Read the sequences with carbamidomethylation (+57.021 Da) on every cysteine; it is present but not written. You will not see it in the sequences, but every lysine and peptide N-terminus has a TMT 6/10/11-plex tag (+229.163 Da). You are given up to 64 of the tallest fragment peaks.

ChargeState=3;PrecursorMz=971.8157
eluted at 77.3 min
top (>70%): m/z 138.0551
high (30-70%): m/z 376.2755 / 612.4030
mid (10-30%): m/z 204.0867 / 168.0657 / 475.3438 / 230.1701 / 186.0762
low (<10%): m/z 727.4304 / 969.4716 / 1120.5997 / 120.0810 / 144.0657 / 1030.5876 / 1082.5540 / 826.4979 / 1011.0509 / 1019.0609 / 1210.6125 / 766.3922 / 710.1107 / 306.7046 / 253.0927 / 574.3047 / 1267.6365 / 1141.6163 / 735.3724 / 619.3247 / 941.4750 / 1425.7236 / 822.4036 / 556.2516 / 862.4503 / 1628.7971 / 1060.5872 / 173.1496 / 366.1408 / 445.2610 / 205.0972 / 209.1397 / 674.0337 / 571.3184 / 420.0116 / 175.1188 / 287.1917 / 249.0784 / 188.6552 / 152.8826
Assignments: y1 at 376.28; y2 at 475.34; y3 at 612.40; y3²⁺ at 306.70; y4 at 727.43; y5 at 826.50; y7 at 1030.59; b2 at 445.26; b4 at 619.32; b5 at 766.39; b11 at 1425.72; y8-NH3 at 1141.62; y8-NH3²⁺ at 571.32; b6-NH3 at 862.45; ox HexNAc fragment at 138.06; ox HexNAc fragment at 144.07; ox HexNAc-2H2O at 168.07; ox HexNAc-H2O at 186.08; ox HexNAc at 204.09; ox HexHexNAc at 366.14; Y0²⁺ at 1019.06; Y1²⁺ at 1120.60; int(GF) at 205.10; int(DH) at 253.09; immonium F at 120.08; whole tag at 230.17
Peptide: TNSSFIQGFVDHVK carrying about 876 Da of N-glycan of unsettled composition
Match probability: 90%
Competing matches: none

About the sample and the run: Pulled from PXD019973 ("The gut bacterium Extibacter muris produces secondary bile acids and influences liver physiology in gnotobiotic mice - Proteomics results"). This sample is of Mus musculus origin. Conditions of this sample: material: liver. The protease used was trypsin. The instrument in this experiment was Q Exactive HF.